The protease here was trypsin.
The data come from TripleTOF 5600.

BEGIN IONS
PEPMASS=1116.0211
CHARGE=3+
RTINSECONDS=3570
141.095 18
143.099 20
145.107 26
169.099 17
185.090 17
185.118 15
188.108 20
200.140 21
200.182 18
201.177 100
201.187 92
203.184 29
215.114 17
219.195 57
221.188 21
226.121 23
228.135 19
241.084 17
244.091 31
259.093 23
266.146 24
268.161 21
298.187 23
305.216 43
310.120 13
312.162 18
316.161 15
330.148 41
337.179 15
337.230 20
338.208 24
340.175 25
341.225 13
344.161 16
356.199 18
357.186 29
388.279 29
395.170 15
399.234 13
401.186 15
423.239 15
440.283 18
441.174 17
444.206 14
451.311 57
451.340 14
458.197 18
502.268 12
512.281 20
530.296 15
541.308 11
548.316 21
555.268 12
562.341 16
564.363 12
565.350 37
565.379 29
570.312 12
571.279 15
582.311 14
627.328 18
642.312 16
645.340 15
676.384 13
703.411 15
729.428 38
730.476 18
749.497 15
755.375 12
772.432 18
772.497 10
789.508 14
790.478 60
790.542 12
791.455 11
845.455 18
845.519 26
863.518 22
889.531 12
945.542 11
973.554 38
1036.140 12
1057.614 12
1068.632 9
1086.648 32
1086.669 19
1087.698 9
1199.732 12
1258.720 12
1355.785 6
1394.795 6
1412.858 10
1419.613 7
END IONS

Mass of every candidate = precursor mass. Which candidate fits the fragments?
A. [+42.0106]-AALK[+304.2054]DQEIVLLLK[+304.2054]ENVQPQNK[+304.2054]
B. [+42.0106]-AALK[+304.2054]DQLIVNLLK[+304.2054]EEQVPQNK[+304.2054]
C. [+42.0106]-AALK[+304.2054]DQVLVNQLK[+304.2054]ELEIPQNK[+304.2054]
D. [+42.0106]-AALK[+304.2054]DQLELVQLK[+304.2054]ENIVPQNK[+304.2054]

Answer B: [+42.0106]-AALK[+304.2054]DQLIVNLLK[+304.2054]EEQVPQNK[+304.2054]. Series b and y, matched ions: 7 for A, 12 for B, 7 for C and 9 for D.

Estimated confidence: 0.99
Fragment ions:
m/z 185.09: b(2)
m/z 451.31: y(1)
m/z 565.35: y(2)
m/z 676.38: y(3)-NH3
m/z 730.48: b(4)
m/z 790.48: y(4)
m/z 845.52: b(5)
m/z 889.53: y(5)
m/z 973.55: b(6)
m/z 1036.14: b(13)^2+
m/z 1068.63: b(7)-H2O
m/z 1086.65: b(7)
m/z 1199.73: b(8)
m/z 1412.86: b(10)